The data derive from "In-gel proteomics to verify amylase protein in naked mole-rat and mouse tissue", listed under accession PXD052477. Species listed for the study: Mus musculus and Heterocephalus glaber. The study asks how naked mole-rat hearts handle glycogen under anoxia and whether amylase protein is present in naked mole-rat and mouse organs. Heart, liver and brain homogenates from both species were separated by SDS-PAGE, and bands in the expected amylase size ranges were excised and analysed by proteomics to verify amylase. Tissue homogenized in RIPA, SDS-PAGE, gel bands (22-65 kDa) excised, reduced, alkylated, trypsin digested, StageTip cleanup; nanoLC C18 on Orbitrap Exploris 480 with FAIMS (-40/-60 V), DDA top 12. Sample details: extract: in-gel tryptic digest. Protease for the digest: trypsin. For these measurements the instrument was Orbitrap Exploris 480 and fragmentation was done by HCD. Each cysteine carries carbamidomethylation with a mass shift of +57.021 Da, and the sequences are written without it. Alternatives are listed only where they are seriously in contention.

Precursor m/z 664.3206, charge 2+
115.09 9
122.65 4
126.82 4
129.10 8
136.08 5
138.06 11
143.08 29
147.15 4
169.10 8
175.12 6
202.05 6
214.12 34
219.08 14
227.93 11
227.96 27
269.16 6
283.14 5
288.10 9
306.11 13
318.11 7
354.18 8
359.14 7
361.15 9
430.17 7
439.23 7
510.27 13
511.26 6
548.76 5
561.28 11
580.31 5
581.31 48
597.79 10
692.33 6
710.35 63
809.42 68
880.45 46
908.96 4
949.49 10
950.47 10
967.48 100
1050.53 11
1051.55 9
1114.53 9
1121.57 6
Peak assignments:
175.12: y1 +R
439.23: y3 +TY
510.27: y4 +A
581.31: y5 +A
710.35: y6 +E
809.42: y7 +V
880.45: y8 +A
967.48: y9 +S
143.08: b2 +AA
214.12: b3 +A
361.15: b4 +M(+15.99)
692.33: y6-H2O
1050.53: y10-CH4SO
548.76: y10-H2O++
430.17: b5-H2O
115.09: a2
219.08: internal AM(+15.99)
288.10: internal AM(+15.99)S-H2O
306.11: internal AM(+15.99)S
136.08: imm Y
Best match: AAAM(+15.99)SAVEAATYR
P(correct): 99%
Modifications: oxidation on M4
Precursor mass error: +2.1 ppm
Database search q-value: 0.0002
Protein match: Pyrroline-5-carboxylate reductase 3 (Pycr3, G5AWF2)
Location: 255-267
Observed mass: 1326.627 Da
Stretches of unproven order: T11-Y12